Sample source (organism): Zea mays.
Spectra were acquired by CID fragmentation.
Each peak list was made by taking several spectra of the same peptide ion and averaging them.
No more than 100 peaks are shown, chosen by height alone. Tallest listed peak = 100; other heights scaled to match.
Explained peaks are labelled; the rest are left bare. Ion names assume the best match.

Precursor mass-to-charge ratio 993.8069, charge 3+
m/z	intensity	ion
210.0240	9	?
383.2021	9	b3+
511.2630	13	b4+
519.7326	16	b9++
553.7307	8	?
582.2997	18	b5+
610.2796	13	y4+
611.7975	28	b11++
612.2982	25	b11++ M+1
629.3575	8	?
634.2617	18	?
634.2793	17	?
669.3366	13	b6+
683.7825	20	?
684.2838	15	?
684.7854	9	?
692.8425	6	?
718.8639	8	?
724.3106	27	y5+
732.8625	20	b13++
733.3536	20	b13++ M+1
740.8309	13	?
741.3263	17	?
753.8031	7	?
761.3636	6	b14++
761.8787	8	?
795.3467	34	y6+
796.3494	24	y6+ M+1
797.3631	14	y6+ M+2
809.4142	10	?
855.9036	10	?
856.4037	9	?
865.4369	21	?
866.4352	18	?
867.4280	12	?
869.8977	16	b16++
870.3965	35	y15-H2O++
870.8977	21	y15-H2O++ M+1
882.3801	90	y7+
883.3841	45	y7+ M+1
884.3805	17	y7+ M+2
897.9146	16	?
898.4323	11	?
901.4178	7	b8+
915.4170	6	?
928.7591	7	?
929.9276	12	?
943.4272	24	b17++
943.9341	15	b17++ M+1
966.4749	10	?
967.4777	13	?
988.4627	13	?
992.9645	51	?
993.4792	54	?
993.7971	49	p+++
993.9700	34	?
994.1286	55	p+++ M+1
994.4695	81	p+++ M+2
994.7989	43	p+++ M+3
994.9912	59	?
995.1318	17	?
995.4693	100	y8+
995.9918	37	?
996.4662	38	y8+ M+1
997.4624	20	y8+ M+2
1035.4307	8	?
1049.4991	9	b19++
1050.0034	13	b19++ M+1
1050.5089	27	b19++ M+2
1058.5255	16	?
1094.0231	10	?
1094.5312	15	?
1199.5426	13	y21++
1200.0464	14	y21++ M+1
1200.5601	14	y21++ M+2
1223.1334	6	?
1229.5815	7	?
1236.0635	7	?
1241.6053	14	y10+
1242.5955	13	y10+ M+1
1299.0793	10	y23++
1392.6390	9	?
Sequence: PVWQASMTHIALEGGC(cam)FVLSANQFC(cam)R
P(correct): 99%
Mods: carbamidomethylation on C16 and carbamidomethylation on C25
Formula: C131H199N37O37S3
Monoisotopic mass: 2978.3990 Da
Matched intensity: 62%
Residues whose order the peaks leave open: P1-W3, M7-T8, I10-A11, L12-E13, G15-C16, Q23-R26